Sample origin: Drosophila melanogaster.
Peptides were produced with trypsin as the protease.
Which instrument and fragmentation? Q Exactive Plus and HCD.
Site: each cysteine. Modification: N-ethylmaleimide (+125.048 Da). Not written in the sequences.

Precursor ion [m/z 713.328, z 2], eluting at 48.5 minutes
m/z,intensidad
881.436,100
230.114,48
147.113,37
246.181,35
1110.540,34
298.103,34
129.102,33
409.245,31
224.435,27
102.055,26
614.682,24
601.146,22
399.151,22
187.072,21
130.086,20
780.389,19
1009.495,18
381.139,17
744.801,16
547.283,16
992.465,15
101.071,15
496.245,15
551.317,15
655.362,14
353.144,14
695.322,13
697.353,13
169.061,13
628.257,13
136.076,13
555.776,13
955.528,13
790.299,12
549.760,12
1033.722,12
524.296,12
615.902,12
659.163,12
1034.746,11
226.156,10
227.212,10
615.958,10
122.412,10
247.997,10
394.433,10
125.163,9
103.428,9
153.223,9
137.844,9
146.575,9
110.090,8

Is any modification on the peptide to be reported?
No, nothing to report.

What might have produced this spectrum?
#1 EGETQTNDAAYVK, probability 99%

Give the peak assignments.
* 881.436 = y(8)
* 230.114 = internal TQ
* 147.113 = y(1)
* 246.181 = y(2)
* 1110.540 = y(10)
* 298.103 = b(3)-H2O
* 129.102 = y(1)-H2O
* 409.245 = y(3)
* 102.055 = a(1)
* 399.151 = b(4)-H2O
* 187.072 = b(2)
* 130.086 = y(1)-NH3
* 780.389 = y(7)
* 1009.495 = y(9)
* 992.465 = y(9)-NH3
* 101.071 = imm Q
* 496.245 = y(9)-H2O^2+
* 551.317 = y(5)
* 169.061 = b(2)-H2O
* 628.257 = b(6)-H2O
* 136.076 = imm Y
* 555.776 = y(10)^2+